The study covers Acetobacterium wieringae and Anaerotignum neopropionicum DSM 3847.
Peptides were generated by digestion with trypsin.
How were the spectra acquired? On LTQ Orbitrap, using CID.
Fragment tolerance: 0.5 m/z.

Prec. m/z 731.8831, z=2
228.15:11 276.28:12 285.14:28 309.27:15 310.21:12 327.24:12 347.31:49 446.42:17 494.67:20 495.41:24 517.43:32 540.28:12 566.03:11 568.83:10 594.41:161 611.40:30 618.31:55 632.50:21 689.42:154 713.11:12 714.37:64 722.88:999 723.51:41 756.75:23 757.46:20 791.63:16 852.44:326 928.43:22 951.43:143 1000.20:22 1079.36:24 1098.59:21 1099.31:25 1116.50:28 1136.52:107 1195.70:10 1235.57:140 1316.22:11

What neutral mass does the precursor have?
The value is 1461.752 Da, the product of (m/z − 1.00728) and 2.

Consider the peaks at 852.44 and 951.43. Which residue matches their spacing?
Measured gap 98.99 versus residue mass 99.07: a match to valine (V).

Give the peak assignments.
- 276.28: y2 +EK
- 347.31: y3 +A
- 517.43: y5 +AV
- 632.50: y6 +D
- 689.42: y7 +G
- 852.44: y8 +Y
- 951.43: y9 +V
- 1136.52: y11 +GQ
- 1235.57: y12 +V
- 618.31: y12 2+
- 228.15: b2 +QV
- 327.24: b3 +V
- 611.40: b6 +GQV
- 1116.50: b11
- 495.41: b5-NH3
- 594.41: b6-NH3
- 757.46: b7-NH3
- 928.43: b9-H2O
- 1098.59: b11-H2O
- 722.88: prec-H2O 2+

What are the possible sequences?
QVVGQVYGDAVAEK
Conf.: 0.99

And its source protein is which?
Triosephosphate isomerase (tpiA, A0A136WDD2, Anaerotignum neopropionicum), residues 191 to 204.

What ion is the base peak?
m/z: 722.88 | Ion: prec-H2O 2+ | Description: the whole peptide after loss of water

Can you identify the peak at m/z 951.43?
The peak at m/z 951.43 is assigned to y9, which represents the last 9 residues (VYGDAVAEK), charge 1+.

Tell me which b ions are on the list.
b2, b3, b6 and b11.